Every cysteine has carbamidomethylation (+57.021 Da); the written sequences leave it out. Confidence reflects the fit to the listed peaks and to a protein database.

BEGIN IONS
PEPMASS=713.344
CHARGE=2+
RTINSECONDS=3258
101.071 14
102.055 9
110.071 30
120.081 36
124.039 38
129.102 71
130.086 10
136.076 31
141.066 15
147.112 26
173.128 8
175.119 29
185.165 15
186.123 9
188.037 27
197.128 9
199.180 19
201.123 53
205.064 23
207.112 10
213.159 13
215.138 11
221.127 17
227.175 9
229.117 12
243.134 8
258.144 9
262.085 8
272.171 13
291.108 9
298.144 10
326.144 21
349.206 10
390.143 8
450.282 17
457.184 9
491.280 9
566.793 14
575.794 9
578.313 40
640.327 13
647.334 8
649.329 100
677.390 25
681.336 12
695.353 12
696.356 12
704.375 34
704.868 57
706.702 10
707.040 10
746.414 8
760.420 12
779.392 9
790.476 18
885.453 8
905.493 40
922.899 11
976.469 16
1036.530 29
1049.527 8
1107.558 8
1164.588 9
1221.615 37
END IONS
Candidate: GM[Oxidation]GGAMDLVSAATTK (prob. 0.90)
Formula: C57H100N16O22S2 | Calculated mass: 1424.6640 Da | Explained intensity: 32% | Bond coverage: 9 of 14 | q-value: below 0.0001 | Species: Nasonia vitripennis
Ions assigned: y1-18 (129.102), y1-17 (130.086), b2-64 (141.066), y1 (147.112), b2 (205.064), internal VSA (258.144), b3 (262.085), b5-64 (326.144), y3 (349.206), b5 (390.143), b6-64 (457.184), y5 (491.280), y6 (578.313), p-64(2+) (681.336), y9 (905.493), y10 (1036.530), y11 (1107.558), y12 (1164.588), y13 (1221.615)

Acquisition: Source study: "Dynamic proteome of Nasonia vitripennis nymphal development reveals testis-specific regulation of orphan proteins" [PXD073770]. The sample comes from Nasonia vitripennis. Cleavage enzyme: trypsin. What were the spectra measured on? Q Exactive HF.